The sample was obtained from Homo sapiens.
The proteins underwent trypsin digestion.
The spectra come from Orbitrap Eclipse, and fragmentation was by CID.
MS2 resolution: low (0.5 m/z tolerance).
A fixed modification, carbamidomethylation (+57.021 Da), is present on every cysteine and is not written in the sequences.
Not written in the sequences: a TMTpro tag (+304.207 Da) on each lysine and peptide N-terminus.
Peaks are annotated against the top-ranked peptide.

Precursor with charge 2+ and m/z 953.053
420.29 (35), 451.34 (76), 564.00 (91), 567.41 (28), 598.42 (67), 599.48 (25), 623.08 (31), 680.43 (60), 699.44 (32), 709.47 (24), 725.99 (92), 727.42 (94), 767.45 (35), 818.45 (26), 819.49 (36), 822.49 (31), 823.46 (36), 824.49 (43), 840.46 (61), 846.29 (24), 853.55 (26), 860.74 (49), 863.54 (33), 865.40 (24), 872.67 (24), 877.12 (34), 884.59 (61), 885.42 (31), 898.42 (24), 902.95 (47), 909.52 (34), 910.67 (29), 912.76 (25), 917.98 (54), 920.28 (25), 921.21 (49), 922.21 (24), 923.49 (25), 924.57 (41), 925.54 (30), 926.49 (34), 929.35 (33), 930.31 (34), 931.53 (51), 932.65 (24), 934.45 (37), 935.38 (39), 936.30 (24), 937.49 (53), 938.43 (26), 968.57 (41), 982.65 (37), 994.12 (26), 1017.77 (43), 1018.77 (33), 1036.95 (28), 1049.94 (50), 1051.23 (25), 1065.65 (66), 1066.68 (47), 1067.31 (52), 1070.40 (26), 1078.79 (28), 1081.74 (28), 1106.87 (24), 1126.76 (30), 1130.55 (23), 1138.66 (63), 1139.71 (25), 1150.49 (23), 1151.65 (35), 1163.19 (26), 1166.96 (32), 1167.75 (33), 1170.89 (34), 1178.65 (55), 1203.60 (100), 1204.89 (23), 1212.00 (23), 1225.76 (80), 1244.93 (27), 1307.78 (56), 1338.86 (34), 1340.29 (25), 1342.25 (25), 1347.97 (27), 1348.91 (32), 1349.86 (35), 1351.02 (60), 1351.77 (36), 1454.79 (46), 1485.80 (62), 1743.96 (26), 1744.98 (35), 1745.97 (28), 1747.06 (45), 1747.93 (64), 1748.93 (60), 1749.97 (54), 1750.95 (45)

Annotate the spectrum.
ion	m/z
y1	451.34
y2	598.42
y3	727.42
y4	840.46
y5	968.57
y6	1081.74
y7	1138.66
y8	1225.76
y9	1338.86
y10	1485.80
b1	420.29
b2	567.41
b3	680.43
b4	767.45
b5	824.49
b6	937.49
b7	1065.65
b8	1178.65
b9	1307.78
b10	1454.79
y3-H2O	709.47
y2+i	599.48
b6+i	938.43
b7+i	1066.68
y7+i	1139.71

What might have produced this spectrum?
DFLSGIQIEFK
P(correct): 0.99

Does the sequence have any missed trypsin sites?
No missed sites.

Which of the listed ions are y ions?
y1, y2, y3, y4, y5, y6, y7, y8, y9 and y10.